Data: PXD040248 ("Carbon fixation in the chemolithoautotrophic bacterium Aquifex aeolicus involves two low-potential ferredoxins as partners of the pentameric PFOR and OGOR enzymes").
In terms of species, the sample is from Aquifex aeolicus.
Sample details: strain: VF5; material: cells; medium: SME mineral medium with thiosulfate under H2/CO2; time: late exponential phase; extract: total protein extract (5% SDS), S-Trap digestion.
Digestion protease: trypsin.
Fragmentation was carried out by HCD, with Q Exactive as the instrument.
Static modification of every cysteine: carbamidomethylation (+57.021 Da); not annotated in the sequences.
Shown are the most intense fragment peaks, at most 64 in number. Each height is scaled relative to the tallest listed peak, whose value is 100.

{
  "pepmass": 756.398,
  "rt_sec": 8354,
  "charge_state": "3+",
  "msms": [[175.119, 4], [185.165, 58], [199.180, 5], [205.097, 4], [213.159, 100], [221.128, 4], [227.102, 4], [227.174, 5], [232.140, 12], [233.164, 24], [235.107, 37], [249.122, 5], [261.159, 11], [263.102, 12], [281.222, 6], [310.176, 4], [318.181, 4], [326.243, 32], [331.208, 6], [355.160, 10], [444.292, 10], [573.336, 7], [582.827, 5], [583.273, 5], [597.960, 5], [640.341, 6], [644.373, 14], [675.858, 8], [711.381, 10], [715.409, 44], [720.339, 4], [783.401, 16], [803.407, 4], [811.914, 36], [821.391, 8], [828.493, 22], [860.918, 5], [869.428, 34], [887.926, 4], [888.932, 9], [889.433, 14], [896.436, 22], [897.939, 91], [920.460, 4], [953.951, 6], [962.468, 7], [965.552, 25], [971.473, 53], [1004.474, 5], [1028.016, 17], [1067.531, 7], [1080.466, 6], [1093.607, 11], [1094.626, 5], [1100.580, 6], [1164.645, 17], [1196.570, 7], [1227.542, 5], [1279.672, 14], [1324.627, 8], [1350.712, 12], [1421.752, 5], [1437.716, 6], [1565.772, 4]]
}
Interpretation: VLLFGN(deam)GGSAADAQHIAAELVGR (confident)
Modifications: deamidation on N6
Elemental formula: C99H159N29O32
Monoisotopic mass: 2266.1706 Da
Intensity explained: 79%
Cleavages seen: 20 of 22
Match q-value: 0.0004
Protein's organism: Aquifex aeolicus
Residues whose order the peaks leave open: V1-L2, G8-S9
Peak assignments:
y1 175.119
a2 185.165
internal LL-CO 199.180
internal FG 205.097
b2 213.159
internal LL 227.174
y2 232.140
internal LF-CO 233.164
internal LF 261.159
internal LFG 318.181
b3 326.243
y3 331.208
y4 444.292
y5 573.336
y11^2+ 582.827
y12^2+ 640.341
y6 644.373
y13^2+ 675.858
y14^2+ 711.381
y7 715.409
y16^2+ 783.401
b17-H2O^2+ 803.407
y17^2+ 811.914
y8 828.493
y18-NH3^2+ 860.918
y18^2+ 869.428
y19-H2O^2+ 888.932
y19-NH3^2+ 889.433
y19^2+ 897.939
y20-H2O^2+ 962.468
y9 965.552
y20^2+ 971.473
y21^2+ 1028.016
y10 1093.607
y11 1164.645
y12 1279.672
y13 1350.712
y14 1421.752